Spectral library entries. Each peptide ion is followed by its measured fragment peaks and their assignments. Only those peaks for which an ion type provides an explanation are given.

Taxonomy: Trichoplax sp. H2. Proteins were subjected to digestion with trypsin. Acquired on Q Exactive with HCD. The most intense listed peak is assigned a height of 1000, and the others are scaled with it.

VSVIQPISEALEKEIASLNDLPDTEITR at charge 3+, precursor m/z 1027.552
213.159; 97 <int VI> / 228.134; 66 <int LN> / 242.149; 272 <int IQ> / 268.165; 1000 <b3-H2O> / 276.165; 42 <y2> / 282.180; 101 <int SVI-H2O> / 286.175; 350 <b3> / 300.190; 106 <int SVI>
315.166; 38 <int SLN> / 341.217; 93 <int VIQ> / 371.264; 274 <a4> / 381.248; 43 <b4-H2O> / 389.249; 40 <y3> / 399.260; 211 <b4> / 428.249; 121 <int SVIQ> / 498.252; 77 <int PISEA>
509.308; 93 <b5-H2O> / 527.319; 143 <b5> / 619.338; 286 <y5> / 831.419; 713 <y7> / 944.501; 387 <y8> / 1059.524; 177 <y9> / 1173.574; 392 <y10> / 1268.658; 41 <y11-H2O>
1269.154; 88 <y23-NH3(2+)> / 1286.657; 104 <y11> / 1332.695; 46 <y24-H2O(2+)> / 1373.688; 195 <y12> / 1444.716; 198 <y13> / 1445.717; 231 <y13+i> / 1557.810; 62 <y14> / 1558.821; 93 <y14+i>
1686.862; 67 <y15> / 1814.947; 38 <y16>
Est. probability: 99%

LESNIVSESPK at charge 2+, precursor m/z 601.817
84.045; 60 <imm. E-H2O> / 84.081; 218 <imm. K-NH3> / 86.097; 1000 <imm. L/I> / 87.056; 34 <imm. N> / 102.055; 136 <imm. E> / 129.102; 330 <y1-H2O> / 130.086; 118 <y1-NH3> / 147.113; 196 <y1>
215.139; 480 <a2> / 243.133; 266 <b2> / 244.165; 148 <y2> / 313.185; 47 <y3-H2O> / 314.170; 31 <y3-NH3> / 315.166; 37 <y6-NH3(2+)> / 331.195; 125 <y3> / 547.269; 149 <y5>
646.341; 223 <y6> / 759.412; 44 <y7> / 873.461; 49 <y8> / 960.498; 274 <y9>
Est. probability: 99%

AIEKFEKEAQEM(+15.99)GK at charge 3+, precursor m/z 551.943
84.045; 42 <imm. E-H2O> / 84.081; 127 <imm. K-NH3> / 86.097; 1000 <imm. L/I> / 101.071; 32 <imm. Q> / 102.055; 18 <imm. E> / 120.081; 14 <imm. F> / 129.102; 221 <y1-H2O> / 130.086; 14 <y1-NH3>
147.113; 20 <y1> / 157.133; 316 <a2> / 185.128; 78 <b2> / 204.133; 34 <y2> / 287.171; 13 <y3-CH4SO> / 351.170; 11 <y3> / 480.212; 13 <y4> / 530.608; 11 <precursor-CH4SO(3+)>
606.787; 11 <y10(2+)> / 679.300; 17 <y6> / 703.349; 41 <y12-CH4SO(2+)> / 726.339; 12 <y12-H2O(2+)> / 735.348; 18 <y12(2+)> / 744.348; 17 <y7-CH4SO>
Est. probability: 99%

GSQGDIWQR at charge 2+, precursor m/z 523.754
84.045; 217 <imm. Q-NH3> / 86.097; 1000 <imm. L/I> / 101.071; 448 <imm. Q> / 112.087; 32 <imm. R-NH3> / 117.066; 58 <a2> / 127.050; 88 <b2-H2O> / 145.061; 75 <b2> / 159.091; 83 <imm. W>
175.119; 271 <y1> / 303.177; 84 <y2> / 442.720; 140 <y7-H2O(2+)> / 489.256; 185 <y3> / 602.345; 161 <y4> / 774.393; 193 <y6>
Est. probability: 99%

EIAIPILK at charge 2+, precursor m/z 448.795
70.066; 97 <imm. P> / 84.045; 24 <imm. E-H2O> / 84.081; 57 <imm. K-NH3> / 86.097; 1000 <imm. L/I> / 102.056; 15 <a1> / 129.102; 62 <y1-H2O> / 130.086; 61 <y1-NH3> / 147.113; 85 <y1>
157.134; 99 <int IA-CO> / 183.149; 61 <int IP-CO> / 185.129; 17 <int IA> / 211.144; 109 <int IP> / 215.139; 208 <a2> / 225.123; 14 <b2-H2O> / 242.187; 17 <y2-H2O> / 243.134; 14 <b2>
260.196; 131 <y2> / 296.158; 21 <b3-H2O> / 324.229; 40 <int IPI> / 373.280; 18 <y3> / 470.335; 459 <y4> / 654.457; 52 <y6>
Est. probability: 99%